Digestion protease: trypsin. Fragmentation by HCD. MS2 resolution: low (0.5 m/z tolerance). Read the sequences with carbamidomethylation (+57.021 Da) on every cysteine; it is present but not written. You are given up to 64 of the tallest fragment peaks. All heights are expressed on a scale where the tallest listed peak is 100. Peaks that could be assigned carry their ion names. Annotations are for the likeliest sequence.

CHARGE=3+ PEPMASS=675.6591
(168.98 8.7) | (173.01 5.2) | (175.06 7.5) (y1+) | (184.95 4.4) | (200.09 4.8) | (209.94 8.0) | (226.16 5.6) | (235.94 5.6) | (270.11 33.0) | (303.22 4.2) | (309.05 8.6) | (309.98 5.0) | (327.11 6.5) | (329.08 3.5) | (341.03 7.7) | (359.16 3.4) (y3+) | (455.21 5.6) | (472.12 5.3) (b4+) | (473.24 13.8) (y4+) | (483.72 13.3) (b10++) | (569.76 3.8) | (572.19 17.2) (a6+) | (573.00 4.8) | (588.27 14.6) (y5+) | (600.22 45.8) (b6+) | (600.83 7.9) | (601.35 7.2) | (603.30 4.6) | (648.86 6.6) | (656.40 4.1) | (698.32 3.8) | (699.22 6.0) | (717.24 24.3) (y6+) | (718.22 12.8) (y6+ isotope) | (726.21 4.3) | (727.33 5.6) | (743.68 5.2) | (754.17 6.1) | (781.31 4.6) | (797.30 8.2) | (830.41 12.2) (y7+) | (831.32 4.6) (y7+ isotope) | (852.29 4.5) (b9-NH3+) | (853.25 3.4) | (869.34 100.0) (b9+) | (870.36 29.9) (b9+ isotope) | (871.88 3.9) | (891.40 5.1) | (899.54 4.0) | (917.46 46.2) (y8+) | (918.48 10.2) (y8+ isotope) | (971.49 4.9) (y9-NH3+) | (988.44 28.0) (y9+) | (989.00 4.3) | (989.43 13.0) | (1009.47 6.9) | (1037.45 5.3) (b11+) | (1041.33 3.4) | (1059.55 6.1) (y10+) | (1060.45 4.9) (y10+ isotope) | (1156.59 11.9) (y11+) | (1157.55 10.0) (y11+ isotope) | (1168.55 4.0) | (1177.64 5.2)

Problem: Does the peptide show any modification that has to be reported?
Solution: Modifications to report: none.

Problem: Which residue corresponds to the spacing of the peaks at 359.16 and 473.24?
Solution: The match is asparagine (N): gap 114.08, residue mass 114.04.

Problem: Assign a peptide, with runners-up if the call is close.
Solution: RGEEGAPGDPAASLEDNLAR (99%)